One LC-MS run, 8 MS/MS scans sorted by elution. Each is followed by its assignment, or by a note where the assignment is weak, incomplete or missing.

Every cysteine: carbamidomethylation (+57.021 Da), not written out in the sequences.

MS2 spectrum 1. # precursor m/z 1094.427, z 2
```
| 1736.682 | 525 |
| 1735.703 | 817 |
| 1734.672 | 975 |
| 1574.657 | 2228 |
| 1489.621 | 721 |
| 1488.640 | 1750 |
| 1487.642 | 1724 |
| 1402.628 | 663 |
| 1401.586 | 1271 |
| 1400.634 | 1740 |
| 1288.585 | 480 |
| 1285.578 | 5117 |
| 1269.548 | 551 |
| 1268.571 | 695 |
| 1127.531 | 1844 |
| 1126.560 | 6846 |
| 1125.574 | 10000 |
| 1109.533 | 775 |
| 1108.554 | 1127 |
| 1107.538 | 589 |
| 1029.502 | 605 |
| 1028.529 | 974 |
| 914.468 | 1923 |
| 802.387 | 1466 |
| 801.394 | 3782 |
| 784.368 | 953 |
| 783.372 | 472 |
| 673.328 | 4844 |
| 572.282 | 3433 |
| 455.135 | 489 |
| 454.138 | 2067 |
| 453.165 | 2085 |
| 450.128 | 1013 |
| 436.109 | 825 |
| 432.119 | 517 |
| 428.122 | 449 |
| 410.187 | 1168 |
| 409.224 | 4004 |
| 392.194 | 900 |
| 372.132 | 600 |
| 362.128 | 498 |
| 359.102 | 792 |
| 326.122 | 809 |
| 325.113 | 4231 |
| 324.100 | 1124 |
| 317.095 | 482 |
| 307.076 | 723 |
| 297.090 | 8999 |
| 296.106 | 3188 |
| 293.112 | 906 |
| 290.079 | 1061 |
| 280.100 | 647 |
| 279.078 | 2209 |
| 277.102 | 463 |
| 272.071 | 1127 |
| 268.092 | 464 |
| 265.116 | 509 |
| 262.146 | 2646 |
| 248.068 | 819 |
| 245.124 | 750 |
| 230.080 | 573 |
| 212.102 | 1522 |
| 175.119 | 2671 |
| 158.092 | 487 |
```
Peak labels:
| m/z | ion |
|---|---|
| 158.092 | y1-NH3 |
| 175.119 | y1 |
| 245.124 | y2-NH3 |
| 248.068 | internal-CS |
| 262.146 | y2 |
| 265.116 | internal-TY |
| 272.071 | internal-EC-H2O |
| 290.079 | internal-EC |
| 293.112 | internal-YE |
| 296.106 | a2 |
| 324.100 | b2 |
| 392.194 | y3-NH3 |
| 409.224 | y3 |
| 450.128 | internal-CSSD |
| 572.282 | y4 |
| 673.328 | y5 |
| 783.372 | y6-H2O |
| 784.368 | y6-NH3 |
| 801.394 | y6 |
| 914.468 | y7 |
| 1029.502 | y8 |
| 1108.554 | y9-H2O |
| 1109.533 | y9-NH3 |
| 1126.560 | y9 |
| 1268.571 | y10-H2O |
| 1269.548 | y10-NH3 |
| 1401.586 | y11 |
| 1488.640 | y12 |
| 1735.703 | y14 |
Peptide: CYECSSDCPN(+0.98)LQTYFSR
Assignment confidence: 55%
Alternative assignments: anything else - 45%
Precursor neutral mass: 2186.839 Da

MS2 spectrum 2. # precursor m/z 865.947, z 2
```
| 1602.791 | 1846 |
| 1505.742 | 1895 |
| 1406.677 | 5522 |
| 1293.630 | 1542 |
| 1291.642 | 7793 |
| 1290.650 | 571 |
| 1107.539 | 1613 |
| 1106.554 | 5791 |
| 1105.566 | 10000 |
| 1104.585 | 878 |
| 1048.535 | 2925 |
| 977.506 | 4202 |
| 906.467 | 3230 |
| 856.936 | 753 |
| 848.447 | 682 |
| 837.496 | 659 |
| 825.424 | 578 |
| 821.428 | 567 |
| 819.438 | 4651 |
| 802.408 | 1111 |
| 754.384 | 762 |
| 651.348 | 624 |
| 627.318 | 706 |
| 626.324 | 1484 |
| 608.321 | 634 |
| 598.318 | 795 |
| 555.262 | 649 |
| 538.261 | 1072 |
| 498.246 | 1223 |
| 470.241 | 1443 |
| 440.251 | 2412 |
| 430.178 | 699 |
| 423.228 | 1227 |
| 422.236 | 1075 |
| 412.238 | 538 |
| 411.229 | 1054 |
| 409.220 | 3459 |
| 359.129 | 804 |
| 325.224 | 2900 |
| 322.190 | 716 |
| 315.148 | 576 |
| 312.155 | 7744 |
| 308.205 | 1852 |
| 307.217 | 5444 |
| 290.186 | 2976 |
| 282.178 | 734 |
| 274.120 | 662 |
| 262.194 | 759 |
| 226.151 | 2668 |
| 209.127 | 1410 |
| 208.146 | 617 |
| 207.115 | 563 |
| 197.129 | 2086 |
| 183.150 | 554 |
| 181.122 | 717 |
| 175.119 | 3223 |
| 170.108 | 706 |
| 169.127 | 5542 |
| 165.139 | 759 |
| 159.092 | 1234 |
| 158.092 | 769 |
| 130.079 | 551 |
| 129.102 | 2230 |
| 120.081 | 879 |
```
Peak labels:
| m/z | ion |
|---|---|
| 120.081 | immonium F |
| 158.092 | y1-NH3 |
| 159.092 | immonium W |
| 175.119 | y1 |
| 197.129 | internal-PV |
| 208.146 | b2-H2O |
| 209.127 | b2-NH3 |
| 307.217 | b3-H2O |
| 312.155 | internal-PVD |
| 315.148 | internal-WGA |
| 322.190 | y2 |
| 325.224 | b3 |
| 409.220 | y3 |
| 422.236 | b4-H2O |
| 423.228 | b4-NH3 |
| 440.251 | b4 |
| 538.261 | y4 |
| 608.321 | b5-H2O |
| 626.324 | b5 |
| 651.348 | y5 |
| 754.384 | b7 |
| 802.408 | y7-NH3 |
| 819.438 | y7 |
| 825.424 | b8 |
| 856.936 | parent-H2O++ |
| 906.467 | y8 |
| 977.506 | y9 |
| 1048.535 | y10 |
| 1105.566 | y11 |
| 1291.642 | y12 |
| 1406.677 | y13 |
| 1505.742 | y14 |
| 1602.791 | y15 |
Peptide: KPVDWGAASPAIQ(+0.98)SFR
Assignment confidence: 99%
PTMs: deamidation on Q13 | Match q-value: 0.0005 | Species: Mus musculus | Precursor neutral mass: 1729.879 Da | Order not shown by the fragments: P10-A11

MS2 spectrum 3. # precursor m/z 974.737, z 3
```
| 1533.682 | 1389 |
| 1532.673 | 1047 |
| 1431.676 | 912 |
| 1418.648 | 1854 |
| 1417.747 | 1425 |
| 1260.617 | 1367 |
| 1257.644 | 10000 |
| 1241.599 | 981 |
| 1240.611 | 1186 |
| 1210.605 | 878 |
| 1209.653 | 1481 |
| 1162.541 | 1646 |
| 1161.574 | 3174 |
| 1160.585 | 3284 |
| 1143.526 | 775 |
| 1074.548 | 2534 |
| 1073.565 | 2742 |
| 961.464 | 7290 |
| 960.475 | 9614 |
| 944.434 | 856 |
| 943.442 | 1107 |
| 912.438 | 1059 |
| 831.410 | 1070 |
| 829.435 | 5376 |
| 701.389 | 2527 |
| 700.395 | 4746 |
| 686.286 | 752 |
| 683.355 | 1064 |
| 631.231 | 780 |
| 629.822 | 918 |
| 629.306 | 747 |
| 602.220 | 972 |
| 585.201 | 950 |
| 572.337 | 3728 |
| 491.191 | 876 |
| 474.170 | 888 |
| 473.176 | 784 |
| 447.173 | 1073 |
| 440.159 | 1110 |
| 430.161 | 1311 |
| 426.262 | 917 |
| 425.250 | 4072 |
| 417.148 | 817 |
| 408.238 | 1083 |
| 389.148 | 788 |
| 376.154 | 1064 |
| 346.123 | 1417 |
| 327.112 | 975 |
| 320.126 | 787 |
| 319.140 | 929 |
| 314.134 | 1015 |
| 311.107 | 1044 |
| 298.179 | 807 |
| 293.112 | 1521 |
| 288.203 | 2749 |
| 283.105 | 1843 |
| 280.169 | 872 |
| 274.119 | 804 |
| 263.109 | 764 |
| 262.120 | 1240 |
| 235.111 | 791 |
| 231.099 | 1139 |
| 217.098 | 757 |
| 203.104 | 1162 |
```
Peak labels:
| m/z | ion |
|---|---|
| 203.104 | internal-TT |
| 231.099 | internal-ET |
| 262.120 | internal-FN |
| 280.169 | internal-PSI-H2O |
| 288.203 | y2 |
| 293.112 | internal-YE |
| 298.179 | internal-PSI |
| 311.107 | internal-M(+15.99)Y |
| 319.140 | internal-FNG |
| 320.126 | b3 |
| 389.148 | internal-MEQ |
| 408.238 | y3-NH3 |
| 417.148 | b4-NH3 |
| 447.173 | internal-TTED |
| 473.176 | b5-H2O |
| 474.170 | b5-NH3 |
| 491.191 | b5 |
| 572.337 | y4 |
| 602.220 | b6-H2O |
| 683.355 | y5-NH3 |
| 700.395 | y5 |
| 829.435 | y6 |
| 943.442 | y7-NH3 |
| 960.475 | y7 |
| 1073.565 | y8 |
| 1160.585 | y9 |
| 1240.611 | y10-NH3 |
| 1257.644 | y10 |
| 1532.673 | y12 |
| 1533.682 | y12 13C |
Peptide: GDFNGQ(+0.98)M(+15.99)YETTEDCPSIMEQFHLR
Assignment confidence: 25%
Alternative assignments: GDFNGQM(+15.99)YETTEDCPSIMEQ(+0.98)FHLR - 10%; GDFN(+0.98)GQM(+15.99)YETTEDCPSIMEQFHLR - 5%; GDFNGQM(+15.99)YETTEDCPSIMEQFHLR selected as M+1 - 5%; anything else - 55%
Precursor neutral mass: 2921.189 Da

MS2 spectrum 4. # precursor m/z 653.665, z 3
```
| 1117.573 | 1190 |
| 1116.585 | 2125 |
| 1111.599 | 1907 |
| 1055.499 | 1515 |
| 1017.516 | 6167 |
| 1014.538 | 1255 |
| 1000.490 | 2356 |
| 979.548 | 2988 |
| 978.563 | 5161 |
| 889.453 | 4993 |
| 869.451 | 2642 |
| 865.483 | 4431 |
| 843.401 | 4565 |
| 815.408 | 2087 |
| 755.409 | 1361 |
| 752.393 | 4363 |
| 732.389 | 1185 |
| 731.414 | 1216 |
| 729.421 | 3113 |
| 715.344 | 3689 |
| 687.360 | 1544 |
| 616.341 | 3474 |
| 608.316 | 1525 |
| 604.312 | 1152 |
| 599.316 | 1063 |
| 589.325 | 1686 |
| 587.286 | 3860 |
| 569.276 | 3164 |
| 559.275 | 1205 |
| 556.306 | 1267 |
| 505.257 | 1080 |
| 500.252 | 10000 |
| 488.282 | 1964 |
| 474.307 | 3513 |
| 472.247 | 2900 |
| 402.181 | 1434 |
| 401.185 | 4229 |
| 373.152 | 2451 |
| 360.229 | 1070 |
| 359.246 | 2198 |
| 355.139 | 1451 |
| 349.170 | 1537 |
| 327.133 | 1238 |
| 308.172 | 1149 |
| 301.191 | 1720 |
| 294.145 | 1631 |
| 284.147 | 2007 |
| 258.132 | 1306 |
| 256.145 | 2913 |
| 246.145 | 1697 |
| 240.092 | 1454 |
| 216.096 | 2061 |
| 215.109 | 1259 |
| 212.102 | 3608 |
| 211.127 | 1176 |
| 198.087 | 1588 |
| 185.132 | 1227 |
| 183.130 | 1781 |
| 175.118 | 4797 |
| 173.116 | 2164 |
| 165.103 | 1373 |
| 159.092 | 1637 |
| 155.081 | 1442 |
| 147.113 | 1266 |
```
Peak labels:
| m/z | ion |
|---|---|
| 175.118 | y1 |
| 198.087 | internal-SQ-H2O |
| 216.096 | internal-SQ |
| 401.185 | b4 |
| 402.181 | internal-QCI |
| 488.282 | y4 |
| 500.252 | b5 |
| 569.276 | b6-H2O |
| 587.286 | b6 |
| 599.316 | y5-NH3 |
| 616.341 | y5 |
| 715.344 | b7 |
| 729.421 | y6 |
| 815.408 | a8 |
| 843.401 | b8 |
| 889.453 | y7 |
| 1000.490 | y8-NH3 |
| 1017.516 | y8 |
| 1116.585 | y9 |
Peptide: M(+15.99)LS(-18.01)AVSQQVQCIQEALR
Assignment confidence: 70%
Alternative assignments: M(+15.99)LSAVS(-18.01)QQVQCIQEALR - 15%; anything else - 15%
Species: Mus musculus | Precursor neutral mass: 1957.973 Da

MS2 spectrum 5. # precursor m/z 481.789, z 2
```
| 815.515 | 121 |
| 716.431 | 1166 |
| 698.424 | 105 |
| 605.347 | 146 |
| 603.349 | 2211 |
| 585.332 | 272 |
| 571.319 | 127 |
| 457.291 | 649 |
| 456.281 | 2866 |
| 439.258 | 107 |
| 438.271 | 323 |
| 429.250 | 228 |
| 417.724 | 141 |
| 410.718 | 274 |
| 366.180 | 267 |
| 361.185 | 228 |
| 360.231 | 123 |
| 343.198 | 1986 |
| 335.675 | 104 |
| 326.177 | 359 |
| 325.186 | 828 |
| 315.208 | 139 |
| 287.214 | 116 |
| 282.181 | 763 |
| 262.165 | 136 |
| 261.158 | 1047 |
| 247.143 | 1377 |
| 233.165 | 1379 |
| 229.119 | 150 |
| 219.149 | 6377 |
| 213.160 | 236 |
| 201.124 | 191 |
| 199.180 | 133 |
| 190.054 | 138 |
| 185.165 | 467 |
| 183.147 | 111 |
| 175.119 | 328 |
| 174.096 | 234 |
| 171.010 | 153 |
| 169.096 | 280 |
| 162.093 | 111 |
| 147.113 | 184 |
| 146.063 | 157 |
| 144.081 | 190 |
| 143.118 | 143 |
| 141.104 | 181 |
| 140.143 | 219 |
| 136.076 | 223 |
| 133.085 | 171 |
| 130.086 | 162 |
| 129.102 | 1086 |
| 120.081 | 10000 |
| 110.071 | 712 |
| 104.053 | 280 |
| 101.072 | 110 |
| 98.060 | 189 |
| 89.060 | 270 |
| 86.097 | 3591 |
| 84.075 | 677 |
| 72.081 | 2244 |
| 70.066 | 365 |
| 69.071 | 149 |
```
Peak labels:
| m/z | ion |
|---|---|
| 72.081 | immonium V |
| 86.097 | immonium L/I |
| 120.081 | immonium F |
| 129.102 | y1-H2O |
| 130.086 | y1-NH3 |
| 147.113 | y1 |
| 185.165 | internal-VI-CO |
| 213.160 | internal-VI |
| 219.149 | a2 |
| 233.165 | internal-IF-CO |
| 247.143 | b2 |
| 261.158 | internal-IF |
| 325.186 | y3-H2O |
| 326.177 | y3-NH3 |
| 343.198 | y3 |
| 360.231 | b3 |
| 438.271 | y4-H2O |
| 439.258 | y4-NH3 |
| 456.281 | y4 |
| 585.332 | y5-H2O |
| 603.349 | y5 |
| 698.424 | y6-H2O |
| 716.431 | y6 |
| 815.515 | y7 |
Peptide: FVIFLD(-18.01)VK
Assignment confidence: 90%
PTMs: dehydration on D6 | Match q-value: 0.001 | Species: Mus musculus | Precursor neutral mass: 961.563 Da | Order not shown by the fragments: D6-V7

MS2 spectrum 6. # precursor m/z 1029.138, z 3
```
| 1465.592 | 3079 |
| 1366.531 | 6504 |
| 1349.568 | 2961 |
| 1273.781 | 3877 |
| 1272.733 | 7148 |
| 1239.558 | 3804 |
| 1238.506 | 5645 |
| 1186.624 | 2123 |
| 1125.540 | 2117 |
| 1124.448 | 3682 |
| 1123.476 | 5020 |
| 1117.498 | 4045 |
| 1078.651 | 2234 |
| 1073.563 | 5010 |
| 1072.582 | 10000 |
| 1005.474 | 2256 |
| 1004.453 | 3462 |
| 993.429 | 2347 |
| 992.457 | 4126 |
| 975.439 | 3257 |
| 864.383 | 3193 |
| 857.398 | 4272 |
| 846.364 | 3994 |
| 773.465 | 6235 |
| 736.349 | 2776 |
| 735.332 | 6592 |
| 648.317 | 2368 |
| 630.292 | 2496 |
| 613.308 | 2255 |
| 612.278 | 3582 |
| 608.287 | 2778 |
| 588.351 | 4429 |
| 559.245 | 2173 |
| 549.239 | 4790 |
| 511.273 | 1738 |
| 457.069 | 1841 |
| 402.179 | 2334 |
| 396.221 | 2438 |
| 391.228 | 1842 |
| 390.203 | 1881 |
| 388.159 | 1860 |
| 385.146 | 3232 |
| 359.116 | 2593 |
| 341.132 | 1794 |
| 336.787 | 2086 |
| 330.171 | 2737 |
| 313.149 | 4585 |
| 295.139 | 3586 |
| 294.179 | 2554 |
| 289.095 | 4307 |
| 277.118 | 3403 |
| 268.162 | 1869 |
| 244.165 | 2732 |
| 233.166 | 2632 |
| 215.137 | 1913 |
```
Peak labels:
| m/z | ion |
|---|---|
| 215.137 | a2 |
| 385.146 | b3-H2O |
| 390.203 | internal-LFE |
| 402.179 | internal-LCQ |
| 549.239 | y4 |
| 612.278 | b5-H2O |
| 630.292 | b5 |
| 648.317 | y5 |
| 735.332 | y6 |
| 846.364 | y7-H2O |
| 864.383 | y7 |
| 975.439 | y8-NH3 |
| 992.457 | y8 |
| 1117.498 | b10 |
| 1123.476 | y9 |
| 1238.506 | y10 |
| 1349.568 | y11-NH3 |
Peptide: ELCQVEESAALFELVQDMQESVNMER selected as M+1
Assignment confidence: 90%
PTMs: only the fixed ones | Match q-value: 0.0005 | Species: Mus musculus | Precursor neutral mass: 3084.392 Da (M+1 peak) | Order not shown by the fragments: E1-V5, E6-A10, L11-Q16, N23-R26

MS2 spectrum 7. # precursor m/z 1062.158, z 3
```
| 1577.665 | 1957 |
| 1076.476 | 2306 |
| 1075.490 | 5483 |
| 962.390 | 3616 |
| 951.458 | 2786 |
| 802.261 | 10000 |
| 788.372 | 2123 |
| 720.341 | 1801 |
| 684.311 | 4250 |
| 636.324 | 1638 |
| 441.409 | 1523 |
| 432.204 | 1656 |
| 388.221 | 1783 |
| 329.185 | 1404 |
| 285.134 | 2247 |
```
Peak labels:
| m/z | ion |
|---|---|
| 285.134 | b2 |
| 432.204 | b3 |
| 684.311 | y5 |
| 788.372 | b6 |
| 962.390 | y7 |
| 1075.490 | y8 |
| 1577.665 | y12 |
Peptide: FHFNEIYSLN(+0.98)VLEGCWVLYDMTNYR
Assignment confidence: 65%
Alternative assignments: FHFNEIYSLNVLEGCWVLYDMTNYR selected as M+1 - 20%; anything else - 15%
Species: Mus musculus | Precursor neutral mass: 3183.452 Da

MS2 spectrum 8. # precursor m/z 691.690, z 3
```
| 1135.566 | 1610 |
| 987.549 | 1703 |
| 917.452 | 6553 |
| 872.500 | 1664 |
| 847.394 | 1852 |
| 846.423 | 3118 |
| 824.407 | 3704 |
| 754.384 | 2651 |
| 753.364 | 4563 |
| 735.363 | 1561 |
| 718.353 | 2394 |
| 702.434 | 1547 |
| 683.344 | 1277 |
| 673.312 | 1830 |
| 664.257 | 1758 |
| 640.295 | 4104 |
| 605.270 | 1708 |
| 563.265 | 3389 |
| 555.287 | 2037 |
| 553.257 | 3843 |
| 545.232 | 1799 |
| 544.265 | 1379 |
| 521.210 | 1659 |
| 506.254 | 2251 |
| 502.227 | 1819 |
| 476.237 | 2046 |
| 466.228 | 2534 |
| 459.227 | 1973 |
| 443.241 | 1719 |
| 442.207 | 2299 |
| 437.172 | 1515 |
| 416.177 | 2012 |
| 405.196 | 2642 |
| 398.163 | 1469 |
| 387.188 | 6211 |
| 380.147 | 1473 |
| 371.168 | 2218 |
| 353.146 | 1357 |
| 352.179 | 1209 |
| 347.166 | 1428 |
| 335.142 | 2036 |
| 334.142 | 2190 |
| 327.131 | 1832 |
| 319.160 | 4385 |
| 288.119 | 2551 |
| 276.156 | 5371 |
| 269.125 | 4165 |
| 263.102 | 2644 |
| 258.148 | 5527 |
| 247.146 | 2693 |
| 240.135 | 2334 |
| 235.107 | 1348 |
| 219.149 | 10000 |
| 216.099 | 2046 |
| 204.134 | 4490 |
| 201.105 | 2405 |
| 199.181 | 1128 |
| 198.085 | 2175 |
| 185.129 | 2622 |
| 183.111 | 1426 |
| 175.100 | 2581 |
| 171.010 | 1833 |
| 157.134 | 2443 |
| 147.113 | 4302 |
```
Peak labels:
| m/z | ion |
|---|---|
| 147.113 | y1 |
| 204.134 | y2 |
| 319.160 | y3 |
| 442.207 | internal-PLCA |
| 466.228 | y4 |
| 553.257 | y5 |
| 605.270 | b5 |
| 640.295 | y6 |
| 718.353 | b6 |
| 735.363 | y7-H2O |
| 753.364 | y7 |
| 824.407 | y8 |
| 846.423 | b7 |
| 917.452 | b8 |
| 1135.566 | b10 |
Peptide: YPLCALQAFAIALSSFDGK selected as M+1
Assignment confidence: 99%
PTMs: only the fixed ones | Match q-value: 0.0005 | Species: Mus musculus | Precursor neutral mass: 2072.048 Da (M+1 peak) | Order not shown by the fragments: Y1-A5, F9-A10

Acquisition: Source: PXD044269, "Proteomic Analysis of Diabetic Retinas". organism=Mus musculus. The study asks how diabetes changes the retinal proteome and O-glycoproteome in mice. Retinas from streptozotocin-induced diabetic and vehicle-treated control mice were taken 12 weeks after injection and analysed by global GeLC-MS/MS proteomics, with a separate O-glycan enriched workflow. The sample: strain: C57BL/6J; material: retina; extract: global proteome (no glycan enrichment). Digested with trypsin. Acquired on LTQ Orbitrap Velos.